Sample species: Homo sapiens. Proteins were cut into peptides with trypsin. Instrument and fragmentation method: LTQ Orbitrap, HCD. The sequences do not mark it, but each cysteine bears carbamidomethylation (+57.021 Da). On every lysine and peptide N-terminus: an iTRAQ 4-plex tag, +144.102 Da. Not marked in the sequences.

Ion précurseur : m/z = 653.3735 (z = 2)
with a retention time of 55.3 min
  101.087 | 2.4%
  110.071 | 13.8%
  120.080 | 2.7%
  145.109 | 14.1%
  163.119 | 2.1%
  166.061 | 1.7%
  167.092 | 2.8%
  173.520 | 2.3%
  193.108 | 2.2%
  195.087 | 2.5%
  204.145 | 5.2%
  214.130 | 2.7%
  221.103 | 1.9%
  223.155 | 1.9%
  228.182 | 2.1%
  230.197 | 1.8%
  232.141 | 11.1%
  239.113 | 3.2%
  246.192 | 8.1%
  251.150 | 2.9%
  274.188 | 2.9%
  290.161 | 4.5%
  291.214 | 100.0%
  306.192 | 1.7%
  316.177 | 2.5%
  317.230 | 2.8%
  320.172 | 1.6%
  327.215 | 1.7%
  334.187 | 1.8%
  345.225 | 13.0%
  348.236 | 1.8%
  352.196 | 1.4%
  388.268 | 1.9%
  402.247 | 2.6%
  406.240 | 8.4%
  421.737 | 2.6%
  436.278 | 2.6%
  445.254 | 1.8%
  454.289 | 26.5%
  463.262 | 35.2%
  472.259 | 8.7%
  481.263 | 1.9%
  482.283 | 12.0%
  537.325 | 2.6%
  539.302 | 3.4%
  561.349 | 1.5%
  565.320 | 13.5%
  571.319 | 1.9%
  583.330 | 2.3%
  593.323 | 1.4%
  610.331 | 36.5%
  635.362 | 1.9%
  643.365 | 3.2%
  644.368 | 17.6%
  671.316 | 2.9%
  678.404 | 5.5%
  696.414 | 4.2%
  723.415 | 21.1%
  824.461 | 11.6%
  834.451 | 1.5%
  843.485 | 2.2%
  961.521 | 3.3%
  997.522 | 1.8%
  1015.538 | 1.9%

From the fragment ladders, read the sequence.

With a charge of 2+, the precursor at m/z 653.3735 amounts to 1304.732 Da as a neutral molecule.

Beginning at water plus a proton (19.018), read the y ions from the C-terminus:
y1 291.214: +272.196 = K(+144.10)
y2 406.240: +115.026 = D
y3 463.262: +57.022 = G
y4 610.331: +147.069 = F
y5 723.415: +113.084 = L/I
y6 824.461: +101.046 = T
y7 961.521: +137.060 = H
Beyond the last y ion, up to the whole peptide (MH+): 344.22 = maybe L/I + S, or T + V, after taking off the terminal +144.10; order not shown

Reading the b ions from the N-terminus, with a proton (1.007) as the start:
b1 232.141: +231.134 = S with the terminal +144.10
b2 345.225: +113.084 = L/I
b3 482.283: +137.058 = H
b4 583.330: +101.047 = T
b5 696.414: +113.084 = L/I
b6 843.485: +147.071 = F
b8 1015.538: +172.053 = maybe D + G; order not shown
Difference between MH+ less water and the last b ion: 272.19 = K(+144.10)

So the match is SLHTLFGDK, and its mass works out to 1304.733 Da. Telling L from I takes more than these masses.

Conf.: 99%
Assigned peaks: {"immonium H": 110.071, "immonium F": 120.080, "whole tag": 145.109, "a1": 204.145, "internal HT-H2O": 221.103, "internal LH-CO": 223.155, "b1": 232.141, "internal HT": 239.113, "internal LH": 251.150, "y1-NH3": 274.188, "y1": 291.214, "a2": 317.230, "b2-H2O": 327.215, "internal LHT-H2O": 334.187, "b2": 345.225, "internal LHT": 352.196, "y2": 406.240, "y3-H2O": 445.254, "a3": 454.289, "y3": 463.262, "y7-H2O²⁺": 472.259, "y7²⁺": 481.263, "b3": 482.283, "b4-H2O": 565.320, "b4": 583.330, "y4": 610.331, "prec-H2O²⁺": 644.368, "b5-H2O": 678.404, "b5": 696.414, "y5": 723.415, "y6": 824.461, "b6": 843.485, "y7": 961.521, "b8-H2O": 997.522, "b8": 1015.538}